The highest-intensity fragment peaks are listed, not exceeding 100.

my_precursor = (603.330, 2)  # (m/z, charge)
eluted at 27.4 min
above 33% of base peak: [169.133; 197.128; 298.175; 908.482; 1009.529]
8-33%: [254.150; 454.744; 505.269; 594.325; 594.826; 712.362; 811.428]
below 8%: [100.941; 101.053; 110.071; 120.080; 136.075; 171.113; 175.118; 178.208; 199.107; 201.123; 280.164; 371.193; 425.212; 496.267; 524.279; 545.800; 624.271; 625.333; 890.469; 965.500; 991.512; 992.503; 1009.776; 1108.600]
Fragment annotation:
908.482,y8
197.128,b2
169.133,a2
298.175,b3
1009.529,y9
712.362,y6
505.269,y9++
454.744,y8++
594.826,precursor-H2O++ isotope
594.325,precursor-H2O++
811.428,y7
201.123,internal VT
496.267,y9-H2O++
1108.600,y10
280.164,b3-H2O
625.333,y5
425.212,y3
545.800,y10-H2O++
199.107,internal TP
136.075,immonium Y
524.279,y4
175.118,y1
991.512,y9-H2O
171.113,internal TP-CO
992.503,y9-NH3
890.469,y8-H2O
Best hit: PVTPVSTVYSR
Estimated confidence: almost certain
PTMs: none | Monoisotopic mass: 1204.6452 Da | Matched intensity: 94% | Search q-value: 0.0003 | Observed mass: 1204.645 Da | Order taken from the database: Y9-S10

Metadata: Conditions of this sample: run type: standard; material: synthetic tryptic peptide pool. How were the spectra acquired? On Orbitrap Fusion ETD, using HCD. The sample consists of synthetic peptides.